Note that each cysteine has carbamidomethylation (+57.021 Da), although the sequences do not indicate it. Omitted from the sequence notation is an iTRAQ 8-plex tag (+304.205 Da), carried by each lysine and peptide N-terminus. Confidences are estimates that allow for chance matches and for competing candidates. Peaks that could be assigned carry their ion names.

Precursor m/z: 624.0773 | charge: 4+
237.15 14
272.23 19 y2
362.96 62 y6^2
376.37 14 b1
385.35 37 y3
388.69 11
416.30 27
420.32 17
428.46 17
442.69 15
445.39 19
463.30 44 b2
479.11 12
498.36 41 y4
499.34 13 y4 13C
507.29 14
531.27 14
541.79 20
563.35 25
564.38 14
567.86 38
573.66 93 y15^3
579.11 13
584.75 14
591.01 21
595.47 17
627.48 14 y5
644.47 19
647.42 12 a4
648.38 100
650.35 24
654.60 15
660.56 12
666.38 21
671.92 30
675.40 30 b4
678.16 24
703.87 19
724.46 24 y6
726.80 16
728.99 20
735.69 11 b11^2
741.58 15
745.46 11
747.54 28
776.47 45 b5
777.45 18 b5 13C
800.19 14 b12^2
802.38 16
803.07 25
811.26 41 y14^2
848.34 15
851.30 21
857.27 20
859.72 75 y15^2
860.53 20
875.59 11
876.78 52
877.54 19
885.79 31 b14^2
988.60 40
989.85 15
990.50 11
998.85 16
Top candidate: ASPDTPPERVDENGPELLPR (prob. 0.99)
Modifications: only the fixed ones
Formula: C100[13C]7H173N30[15N]O37
Calculated mass: 2492.2814 Da
Intensity explained: 40%
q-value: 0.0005
Observed mass: 2492.280 Da

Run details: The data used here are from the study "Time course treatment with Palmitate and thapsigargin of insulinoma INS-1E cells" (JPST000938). Taxonomy: Rattus rattus. The sample: material: INS-1E insulinoma cells; strain: INS-1E. Peptides were produced with trypsin as the protease. The instrument in this experiment was LTQ Orbitrap Velos; ions were fragmented by CID. MS2 resolution: low (0.5 m/z tolerance).